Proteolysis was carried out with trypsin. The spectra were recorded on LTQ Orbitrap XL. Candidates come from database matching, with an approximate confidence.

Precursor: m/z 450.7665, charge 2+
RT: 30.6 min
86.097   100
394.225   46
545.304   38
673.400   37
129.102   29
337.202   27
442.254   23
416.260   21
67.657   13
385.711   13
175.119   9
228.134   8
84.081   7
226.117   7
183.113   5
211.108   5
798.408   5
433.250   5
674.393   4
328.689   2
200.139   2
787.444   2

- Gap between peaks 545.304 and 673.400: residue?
  Observed difference: 128.096. Matching residue: lysine (K). Residue mass: 128.095.

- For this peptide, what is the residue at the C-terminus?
  Arginine (R).

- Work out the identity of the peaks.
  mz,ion
175.119,y1
416.260,y3
545.304,y4
673.400,y5
337.202,y5^2
787.444,y6
394.225,y6^2
228.134,b2
328.689,y5-NH3^2
385.711,y6-NH3^2
211.108,b2-NH3
200.139,a2
442.254,parent-NH3^2
84.081,imm. K-NH3
86.097,imm. L/I

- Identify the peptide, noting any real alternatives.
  {"LNKEIQR": 0.95}

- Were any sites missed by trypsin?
  1: after K3.

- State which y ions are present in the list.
  y1, y3, y4, y5 and y6.

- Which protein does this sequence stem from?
  Valine--tRNA ligase (valS, Q88P76), residues 889 to 895.

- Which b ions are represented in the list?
  b2.